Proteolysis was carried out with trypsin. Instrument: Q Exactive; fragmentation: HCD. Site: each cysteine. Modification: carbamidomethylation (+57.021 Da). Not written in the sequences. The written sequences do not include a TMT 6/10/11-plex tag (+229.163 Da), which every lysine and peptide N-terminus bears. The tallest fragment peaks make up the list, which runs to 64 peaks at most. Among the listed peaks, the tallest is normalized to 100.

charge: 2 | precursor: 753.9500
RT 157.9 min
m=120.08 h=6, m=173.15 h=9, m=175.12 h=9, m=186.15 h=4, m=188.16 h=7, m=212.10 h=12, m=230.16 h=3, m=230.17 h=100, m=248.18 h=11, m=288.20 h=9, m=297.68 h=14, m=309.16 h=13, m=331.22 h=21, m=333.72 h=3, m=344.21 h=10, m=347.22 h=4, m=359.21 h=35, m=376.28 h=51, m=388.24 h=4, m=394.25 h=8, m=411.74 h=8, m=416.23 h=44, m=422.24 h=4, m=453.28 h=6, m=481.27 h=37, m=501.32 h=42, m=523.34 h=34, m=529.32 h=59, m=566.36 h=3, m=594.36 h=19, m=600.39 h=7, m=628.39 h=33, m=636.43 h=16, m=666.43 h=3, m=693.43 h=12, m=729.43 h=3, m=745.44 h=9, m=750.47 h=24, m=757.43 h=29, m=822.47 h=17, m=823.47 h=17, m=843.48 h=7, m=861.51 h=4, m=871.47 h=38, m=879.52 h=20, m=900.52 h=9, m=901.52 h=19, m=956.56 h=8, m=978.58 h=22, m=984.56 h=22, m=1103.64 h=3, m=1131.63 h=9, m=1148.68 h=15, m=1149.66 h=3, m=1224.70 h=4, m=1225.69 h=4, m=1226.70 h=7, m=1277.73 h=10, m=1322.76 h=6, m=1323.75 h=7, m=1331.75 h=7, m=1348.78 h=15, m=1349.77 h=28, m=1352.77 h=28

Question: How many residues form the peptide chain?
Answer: The peptide is 9 residues long.

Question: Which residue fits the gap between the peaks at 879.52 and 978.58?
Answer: Subtraction gives 99.06, which matches the residue mass of valine (V) (99.07).

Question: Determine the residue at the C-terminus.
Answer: Residue: lysine (K).

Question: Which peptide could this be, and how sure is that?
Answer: EGIVENLFK
How sure: 99%

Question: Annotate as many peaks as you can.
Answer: 230.17 [intact tag]; 529.32 [b3]; 376.28 [y1]; 416.23 [b2]; 501.32 [a3]; 871.47 [b6]; 359.21 [b1]; 523.34 [y2]; 628.39 [b4]; 757.43 [b5]; 750.47 [y4]; 984.56 [b7]; 978.58 [y6]; 331.22 [a1]; 879.52 [y5]; 636.43 [y3]; 1148.68 [y8]; 1131.63 [b8]; 745.44 [prec-NH3++]; 956.56 [a7]; 600.39 [a4]; 843.48 [a6]; 120.08 [immonium F]; 388.24 [a2]; 861.51 [y5-H2O]; 729.43 [a5]; 1103.64 [a8]
Apparently also in the isolation window: NHLVEIPPNLPSSLVELR, charge 3, m/z 752.77; its peaks: 175.12 [y1]; 288.20 [y2]; 481.27 [b2]; 594.36 [b3]; 693.43 [b4]; 822.47 [b5]; 900.52 [y8]; 1224.70 [y11]